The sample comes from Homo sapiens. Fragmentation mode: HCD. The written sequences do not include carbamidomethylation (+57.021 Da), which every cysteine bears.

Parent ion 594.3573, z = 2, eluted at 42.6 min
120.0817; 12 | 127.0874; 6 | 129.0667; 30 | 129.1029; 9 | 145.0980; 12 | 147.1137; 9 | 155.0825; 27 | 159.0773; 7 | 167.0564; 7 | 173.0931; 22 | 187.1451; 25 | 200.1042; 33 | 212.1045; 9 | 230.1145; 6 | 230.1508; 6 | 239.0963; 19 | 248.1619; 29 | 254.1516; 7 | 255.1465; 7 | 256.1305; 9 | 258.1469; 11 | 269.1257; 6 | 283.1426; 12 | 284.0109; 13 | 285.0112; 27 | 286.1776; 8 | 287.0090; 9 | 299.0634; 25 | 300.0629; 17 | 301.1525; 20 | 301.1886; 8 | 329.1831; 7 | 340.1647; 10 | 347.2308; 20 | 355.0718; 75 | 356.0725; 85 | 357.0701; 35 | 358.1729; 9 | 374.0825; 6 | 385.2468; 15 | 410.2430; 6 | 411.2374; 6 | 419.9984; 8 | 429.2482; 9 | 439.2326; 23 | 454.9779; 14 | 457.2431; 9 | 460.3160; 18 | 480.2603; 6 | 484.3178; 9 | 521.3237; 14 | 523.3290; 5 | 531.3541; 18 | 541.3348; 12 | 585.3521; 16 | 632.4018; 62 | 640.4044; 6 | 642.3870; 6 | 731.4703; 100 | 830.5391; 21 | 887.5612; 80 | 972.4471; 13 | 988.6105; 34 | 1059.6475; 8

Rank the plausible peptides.
* GAATGVVTALVTK (0.99)

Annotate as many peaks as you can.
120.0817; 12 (?) | 127.0874; 6 (?) | 129.0667; 30 (b2) | 129.1029; 9 (y1-H2O) | 145.0980; 12 (int AT-CO) | 147.1137; 9 (y1) | 155.0825; 27 (int AT-H2O) | 159.0773; 7 (int TG) | 167.0564; 7 (?) | 173.0931; 22 (int AT) | 187.1451; 25 (?) | 200.1042; 33 (b3) | 212.1045; 9 (int ATG-H2O) | 230.1145; 6 (int ATG) | 230.1508; 6 (y2-H2O) | 239.0963; 19 (?) | 248.1619; 29 (y2) | 254.1516; 7 (?) | 255.1465; 7 (?) | 256.1305; 9 (?) | 258.1469; 11 (int TGV) | 269.1257; 6 (?) | 283.1426; 12 (b4-H2O) | 284.0109; 13 (?) | 285.0112; 27 (?) | 286.1776; 8 (int TAL) | 287.0090; 9 (?) | 299.0634; 25 (?) | 300.0629; 17 (?) | 301.1525; 20 (b4) | 301.1886; 8 (?) | 329.1831; 7 (int ATGV) | 340.1647; 10 (b5-H2O) | 347.2308; 20 (y3) | 355.0718; 75 (?) | 356.0725; 85 (?) | 357.0701; 35 (?) | 358.1729; 9 (b5) | 374.0825; 6 (?) | 385.2468; 15 (int VTAL) | 410.2430; 6 (?) | 411.2374; 6 (?) | 419.9984; 8 (?) | 429.2482; 9 (a6) | 439.2326; 23 (b6-H2O) | 454.9779; 14 (?) | 457.2431; 9 (b6) | 460.3160; 18 (y4) | 480.2603; 6 (?) | 484.3178; 9 (?) | 521.3237; 14 (y11-H2O++) | 523.3290; 5 (?) | 531.3541; 18 (y5) | 541.3348; 12 (?) | 585.3521; 16 (p-H2O++) | 632.4018; 62 (y6) | 640.4044; 6 (?) | 642.3870; 6 (?) | 731.4703; 100 (y7) | 830.5391; 21 (y8) | 887.5612; 80 (y9) | 972.4471; 13 (?) | 988.6105; 34 (y10) | 1059.6475; 8 (y11)

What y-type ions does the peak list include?
y1, y2, y3, y4, y5, y6, y7, y8, y9, y10 and y11.

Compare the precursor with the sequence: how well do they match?
The calculated m/z comes out at 594.3533, for an error of +6.7 ppm.